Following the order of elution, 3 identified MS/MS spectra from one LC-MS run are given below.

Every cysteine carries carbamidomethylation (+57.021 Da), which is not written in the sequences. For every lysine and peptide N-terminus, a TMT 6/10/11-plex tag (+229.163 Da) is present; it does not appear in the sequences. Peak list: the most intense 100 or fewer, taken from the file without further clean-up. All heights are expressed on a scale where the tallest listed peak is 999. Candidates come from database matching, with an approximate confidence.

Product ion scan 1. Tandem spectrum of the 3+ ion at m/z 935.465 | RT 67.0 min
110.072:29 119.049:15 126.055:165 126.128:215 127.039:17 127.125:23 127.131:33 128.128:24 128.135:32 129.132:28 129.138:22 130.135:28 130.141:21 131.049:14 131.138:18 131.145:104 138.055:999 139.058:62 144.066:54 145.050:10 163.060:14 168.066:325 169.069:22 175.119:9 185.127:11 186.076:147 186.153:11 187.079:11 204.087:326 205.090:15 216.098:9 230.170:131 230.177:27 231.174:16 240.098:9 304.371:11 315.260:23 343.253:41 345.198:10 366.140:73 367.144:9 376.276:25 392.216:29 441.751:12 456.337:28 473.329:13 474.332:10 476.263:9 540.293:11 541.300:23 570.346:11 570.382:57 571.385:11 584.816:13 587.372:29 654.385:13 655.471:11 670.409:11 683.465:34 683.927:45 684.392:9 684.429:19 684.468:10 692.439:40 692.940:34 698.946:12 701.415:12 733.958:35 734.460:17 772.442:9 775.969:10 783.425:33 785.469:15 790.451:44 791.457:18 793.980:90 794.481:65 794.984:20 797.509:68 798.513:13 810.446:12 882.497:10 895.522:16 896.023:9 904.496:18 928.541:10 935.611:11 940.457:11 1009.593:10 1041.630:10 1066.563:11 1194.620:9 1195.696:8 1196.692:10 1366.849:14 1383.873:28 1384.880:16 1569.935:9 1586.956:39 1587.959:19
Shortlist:
#1 LLNINPN[Glycan:HexNAc3Hex5]K as its M+1 isotope (0.90)
Identified fragments: 376.276 [y1], 587.372 [y3], 701.415 [y4], 343.253 [b1], 456.337 [b2], 570.382 [b3], 683.465 [b4], 797.509 [b5], 570.346 [y3-NH3], 315.260 [a1], 655.471 [a4], 138.055 [ox HexNAc fragment], 144.066 [ox HexNAc fragment], 168.066 [ox HexNAc-2H2O], 186.076 [ox HexNAc-H2O], 204.087 [ox HexNAc], 366.140 [ox HexHexNAc], 692.439 [Y0 2+], 793.980 [Y1 2+], 895.522 [Y2 2+], 1383.873 [Y0], 1586.956 [Y1], 230.170 [whole tag], 126.128 [reporter ion], 127.125 [reporter ion], 127.131 [reporter ion], 128.128 [reporter ion], 128.135 [reporter ion], 129.132 [reporter ion], 129.138 [reporter ion], 130.135 [reporter ion], 130.141 [reporter ion], 131.138 [reporter ion], 131.145 [reporter ion], 139.058 [ox HexNAc fragment 13C], 169.069 [ox HexNAc-2H2O 13C], 187.079 [ox HexNAc-H2O 13C], 205.090 [ox HexNAc 13C], 231.174 [whole tag 13C], 367.144 [ox HexHexNAc 13C], 571.385 [b3 13C], 692.940 [Y0 2+ 13C], 794.481 [Y1 2+ 13C], 794.984 [Y1 2+ 13C2], 798.513 [b5 13C], 896.023 [Y2 2+ 13C], 1384.880 [Y0 13C], 1587.959 [Y1 13C]

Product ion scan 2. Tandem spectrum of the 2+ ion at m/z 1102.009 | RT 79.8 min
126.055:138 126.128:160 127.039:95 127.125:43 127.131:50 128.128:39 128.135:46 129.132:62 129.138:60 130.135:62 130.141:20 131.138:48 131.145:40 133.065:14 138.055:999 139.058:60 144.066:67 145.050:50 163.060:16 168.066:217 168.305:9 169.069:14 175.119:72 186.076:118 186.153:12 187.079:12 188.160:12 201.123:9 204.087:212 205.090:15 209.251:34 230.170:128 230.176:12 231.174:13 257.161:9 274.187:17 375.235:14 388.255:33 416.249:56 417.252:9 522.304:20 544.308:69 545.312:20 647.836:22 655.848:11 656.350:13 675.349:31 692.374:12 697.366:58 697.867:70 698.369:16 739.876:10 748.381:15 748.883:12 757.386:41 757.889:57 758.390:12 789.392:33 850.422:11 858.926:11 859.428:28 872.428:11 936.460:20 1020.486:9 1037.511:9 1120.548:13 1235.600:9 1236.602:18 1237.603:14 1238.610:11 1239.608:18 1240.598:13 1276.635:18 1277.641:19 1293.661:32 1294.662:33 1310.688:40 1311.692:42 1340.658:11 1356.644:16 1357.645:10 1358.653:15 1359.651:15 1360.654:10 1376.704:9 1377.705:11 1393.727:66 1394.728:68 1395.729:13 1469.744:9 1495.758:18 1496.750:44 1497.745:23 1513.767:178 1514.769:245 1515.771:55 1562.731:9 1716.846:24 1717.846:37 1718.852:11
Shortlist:
#1 WQMN[Glycan:HexNAc2Hex3]FTVR (0.90)
Identified fragments: 175.119 [y1], 274.187 [y2], 375.235 [y3], 522.304 [y4], 416.249 [b1], 544.308 [b2], 675.349 [b3], 789.392 [b4], 936.460 [b5], 388.255 [a1], 138.055 [ox HexNAc fragment], 144.066 [ox HexNAc fragment], 168.066 [ox HexNAc-2H2O], 186.076 [ox HexNAc-H2O], 204.087 [ox HexNAc], 655.848 [Y0 2+], 757.386 [Y1 2+], 858.926 [Y2 2+], 1310.688 [Y0], 1513.767 [Y1], 1716.846 [Y2], 201.123 [internal-TV], 230.170 [whole tag], 126.128 [reporter ion], 127.125 [reporter ion], 127.131 [reporter ion], 128.128 [reporter ion], 128.135 [reporter ion], 129.132 [reporter ion], 129.138 [reporter ion], 130.135 [reporter ion], 130.141 [reporter ion], 131.138 [reporter ion], 131.145 [reporter ion], 139.058 [ox HexNAc fragment 13C], 169.069 [ox HexNAc-2H2O 13C], 187.079 [ox HexNAc-H2O 13C], 205.090 [ox HexNAc 13C], 231.174 [whole tag 13C], 417.252 [b1 13C], 545.312 [b2 13C], 656.350 [Y0 2+ 13C], 757.889 [Y1 2+ 13C], 758.390 [Y1 2+ 13C2], 1311.692 [Y0 13C], 1514.769 [Y1 13C], 1515.771 [Y1 13C2], 1717.846 [Y2 13C], 1718.852 [Y2 13C2]

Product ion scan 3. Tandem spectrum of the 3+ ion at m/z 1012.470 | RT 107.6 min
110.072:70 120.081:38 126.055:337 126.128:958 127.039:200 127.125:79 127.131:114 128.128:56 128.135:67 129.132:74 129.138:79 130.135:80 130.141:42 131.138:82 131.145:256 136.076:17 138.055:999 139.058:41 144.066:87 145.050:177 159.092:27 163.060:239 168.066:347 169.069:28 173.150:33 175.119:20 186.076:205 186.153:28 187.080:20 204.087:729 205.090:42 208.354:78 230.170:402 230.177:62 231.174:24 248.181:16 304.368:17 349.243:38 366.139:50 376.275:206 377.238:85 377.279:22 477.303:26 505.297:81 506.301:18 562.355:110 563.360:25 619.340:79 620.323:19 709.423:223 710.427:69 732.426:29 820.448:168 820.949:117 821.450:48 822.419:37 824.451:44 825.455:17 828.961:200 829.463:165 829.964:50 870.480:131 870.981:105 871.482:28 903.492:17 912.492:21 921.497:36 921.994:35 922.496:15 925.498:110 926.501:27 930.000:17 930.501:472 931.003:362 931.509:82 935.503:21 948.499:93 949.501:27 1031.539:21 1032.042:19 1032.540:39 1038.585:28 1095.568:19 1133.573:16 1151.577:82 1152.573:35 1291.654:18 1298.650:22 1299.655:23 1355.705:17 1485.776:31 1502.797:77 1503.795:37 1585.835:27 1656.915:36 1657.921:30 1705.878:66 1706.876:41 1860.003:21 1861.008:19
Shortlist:
#1 FQN[Glycan:HexNAc2Hex6]ITDFWK (0.90)
Identified fragments: 376.275 [y1], 562.355 [y2], 709.423 [y3], 824.451 [y4], 925.498 [y5], 1038.585 [y6], 377.238 [b1], 505.297 [b2], 619.340 [b3], 732.426 [b4], 948.499 [b6], 1095.568 [b7], 349.243 [a1], 477.303 [a2], 138.055 [ox HexNAc fragment], 144.066 [ox HexNAc fragment], 168.066 [ox HexNAc-2H2O], 186.076 [ox HexNAc-H2O], 204.087 [ox HexNAc], 366.139 [ox HexHexNAc], 828.961 [Y0 2+], 1656.915 [Y0], 1860.003 [Y1], 120.081 [imm. F], 159.092 [imm. W], 230.170 [whole tag], 126.128 [reporter ion], 127.125 [reporter ion], 127.131 [reporter ion], 128.128 [reporter ion], 128.135 [reporter ion], 129.132 [reporter ion], 129.138 [reporter ion], 130.135 [reporter ion], 130.141 [reporter ion], 131.138 [reporter ion], 131.145 [reporter ion], 139.058 [ox HexNAc fragment 13C], 169.069 [ox HexNAc-2H2O 13C], 187.080 [ox HexNAc-H2O 13C], 205.090 [ox HexNAc 13C], 231.174 [whole tag 13C], 377.279 [y1 13C], 506.301 [b2 13C], 563.360 [y2 13C], 710.427 [y3 13C], 825.455 [y4 13C], 829.463 [Y0 2+ 13C], 829.964 [Y0 2+ 13C2], 926.501 [y5 13C], 949.501 [b6 13C], 1657.921 [Y0 13C], 1861.008 [Y1 13C]

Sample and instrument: organism=Homo sapiens. The peptides come from proteins digested with trypsin. Instrument: Q Exactive HF; fragmentation: HCD.